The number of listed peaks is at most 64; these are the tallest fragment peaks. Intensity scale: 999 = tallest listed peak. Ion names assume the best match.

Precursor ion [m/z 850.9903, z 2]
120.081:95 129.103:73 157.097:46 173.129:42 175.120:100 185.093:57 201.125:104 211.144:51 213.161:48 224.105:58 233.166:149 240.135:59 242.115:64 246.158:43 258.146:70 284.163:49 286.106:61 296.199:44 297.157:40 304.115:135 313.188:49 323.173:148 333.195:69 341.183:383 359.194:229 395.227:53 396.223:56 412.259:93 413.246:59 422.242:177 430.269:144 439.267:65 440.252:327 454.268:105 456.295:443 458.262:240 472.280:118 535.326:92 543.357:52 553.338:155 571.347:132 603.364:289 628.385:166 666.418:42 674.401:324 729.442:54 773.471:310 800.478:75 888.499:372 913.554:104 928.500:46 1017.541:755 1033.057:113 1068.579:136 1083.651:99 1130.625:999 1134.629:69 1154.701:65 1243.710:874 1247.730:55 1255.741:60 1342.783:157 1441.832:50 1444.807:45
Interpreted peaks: 175.120 -> y1 +R; 246.158 -> y2 +A; 456.295 -> y4 +PI; 603.364 -> y5 +F; 674.401 -> y6 +A; 773.471 -> y7 +V; 888.499 -> y8 +D; 1017.541 -> y9 +E; 1130.625 -> y10 +I; 1243.710 -> y11 +I; 1342.783 -> y12 +V; 157.097 -> b2 +VG; 258.146 -> b3 +T; 359.194 -> b4 +T; 458.262 -> b5 +V; 571.347 -> b6 +I; 928.500 -> b9 +IED; 439.267 -> y4-NH3; 240.135 -> b3-H2O; 341.183 -> b4-H2O; 440.252 -> b5-H2O; 553.338 -> b6-H2O; 666.418 -> b7-H2O; 129.103 -> a2; 430.269 -> a5; 173.129 -> int TV-CO; 201.125 -> int TV; 211.144 -> int PI; 213.161 -> int VI; 120.081 -> imm. F
Best hit: VGTTVIIEDVAFPIAR (99%)
Modified residues: none; Formula: C78H129N19O23; Calculated monoisotopic mass: 1699.9509 Da; Precursor mass error: +8.9 ppm; Share of listed intensity explained: 71%; Bonds covered: 13 of 15; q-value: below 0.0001; Protein match: D-lactate dehydrogenase (cytochrome) (DVU_0253, Q72FG1); Species: Nitratidesulfovibrio vulgaris; Observed mass: 1699.966 Da
Looks chimeric with: FIGGATAGILATPVVWK [z=2] - 333.195 -> y2; 628.385 -> y5; 913.554 -> y8; 1154.701 -> y11; 1255.741 -> y12

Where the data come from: The study covers Nitratidesulfovibrio vulgaris str. Hildenborough and Methanococcus maripaludis S2. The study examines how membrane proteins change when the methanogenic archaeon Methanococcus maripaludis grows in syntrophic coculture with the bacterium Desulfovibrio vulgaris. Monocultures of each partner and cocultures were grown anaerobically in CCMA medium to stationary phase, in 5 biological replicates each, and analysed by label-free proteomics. Sample details: material: whole cells; medium: CCMA medium, anaerobic, 37 °C; time: stationary phase. For digestion, trypsin was used. Precursors were fragmented using HCD; instrument: Orbitrap Exploris 480.